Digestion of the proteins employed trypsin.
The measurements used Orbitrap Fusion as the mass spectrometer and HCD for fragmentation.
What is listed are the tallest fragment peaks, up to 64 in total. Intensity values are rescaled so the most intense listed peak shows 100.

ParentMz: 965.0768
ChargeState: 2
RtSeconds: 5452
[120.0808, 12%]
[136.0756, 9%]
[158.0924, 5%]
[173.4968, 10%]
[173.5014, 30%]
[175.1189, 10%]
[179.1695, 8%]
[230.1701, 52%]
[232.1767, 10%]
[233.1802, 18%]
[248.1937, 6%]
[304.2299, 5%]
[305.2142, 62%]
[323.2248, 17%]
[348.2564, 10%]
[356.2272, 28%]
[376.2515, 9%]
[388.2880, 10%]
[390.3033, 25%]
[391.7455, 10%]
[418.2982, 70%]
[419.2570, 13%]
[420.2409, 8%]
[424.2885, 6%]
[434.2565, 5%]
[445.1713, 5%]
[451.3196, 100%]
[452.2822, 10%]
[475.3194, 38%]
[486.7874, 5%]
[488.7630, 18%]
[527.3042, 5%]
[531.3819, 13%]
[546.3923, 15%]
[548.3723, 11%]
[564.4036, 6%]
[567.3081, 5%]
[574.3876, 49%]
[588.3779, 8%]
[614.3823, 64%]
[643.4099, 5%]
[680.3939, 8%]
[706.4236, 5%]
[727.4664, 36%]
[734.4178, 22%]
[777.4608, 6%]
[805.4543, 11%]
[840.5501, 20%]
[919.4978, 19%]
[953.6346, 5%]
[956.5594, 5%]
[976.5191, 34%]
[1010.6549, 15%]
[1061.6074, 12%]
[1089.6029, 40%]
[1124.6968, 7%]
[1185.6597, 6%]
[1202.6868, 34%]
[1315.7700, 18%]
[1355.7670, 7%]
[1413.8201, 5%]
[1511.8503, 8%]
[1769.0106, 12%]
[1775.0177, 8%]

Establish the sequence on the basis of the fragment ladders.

The precursor's neutral mass is 1928.139 Da, given m/z 965.0768 and charge 2+.

y series, C-terminal end first, starting from the mass of water plus a proton (19.018):
y1 451.3196: +432.3018 = K(+304.21)
y2 614.3823: +163.0627 = Y
y3 727.4664: +113.0841 = L/I
y4 840.5501: +113.0837 = L/I
y5 953.6346: +113.0845 = L/I
y6 1010.6549: +57.0203 = G
y7 1124.6968: +114.0419 = N
y9 1355.7670: +231.0702 = a gap, perhaps A + C(+57.02)
y(n) 1511.8503: +156.0833 = a gap, perhaps R, or G + V
Last y ion to MH+: 417.30 = L/I with the terminal +304.21

Reading from the N-terminal end, the b series starts at a proton (1.007):
b1 418.2982: +417.2909 = L/I with the terminal +304.21
b2 475.3194: +57.0212 = G
b3 574.3876: +99.0682 = V
b4 734.4178: +160.0302 = C(+57.02)
b5 805.4543: +71.0365 = A
b6 919.4978: +114.0435 = N
b7 976.5191: +57.0213 = G
b8 1089.6029: +113.0838 = L/I
b9 1202.6868: +113.0839 = L/I
b10 1315.7700: +113.0832 = L/I
Spacing between the final b ion and MH+ minus water: 595.37 = a gap, perhaps K(+304.21) + Y

The peptide in the match is [TMTpro]-LGVC[Carbamidomethyl]ANGLLIYK[TMTpro], at 1928.141 Da by calculation. The masses do not tell L from I, so that choice is not read from the ladders.

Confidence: 99%
Explained peaks:
m/z 136.0756: immonium Y
m/z 305.2142: intact tag
m/z 390.3033: a1
m/z 418.2982: b1
m/z 451.3196: y1
m/z 475.3194: b2
m/z 546.3923: a3
m/z 574.3876: b3
m/z 614.3823: y2
m/z 706.4236: a4
m/z 727.4664: y3
m/z 734.4178: b4
m/z 777.4608: a5
m/z 805.4543: b5
m/z 840.5501: y4
m/z 919.4978: b6
m/z 953.6346: y5
m/z 956.5594: prec-NH3^2
m/z 976.5191: b7
m/z 1010.6549: y6
m/z 1061.6074: a8
m/z 1089.6029: b8
m/z 1124.6968: y7
m/z 1185.6597: b9-NH3
m/z 1202.6868: b9
m/z 1315.7700: b10
m/z 1355.7670: y9
m/z 1511.8503: y11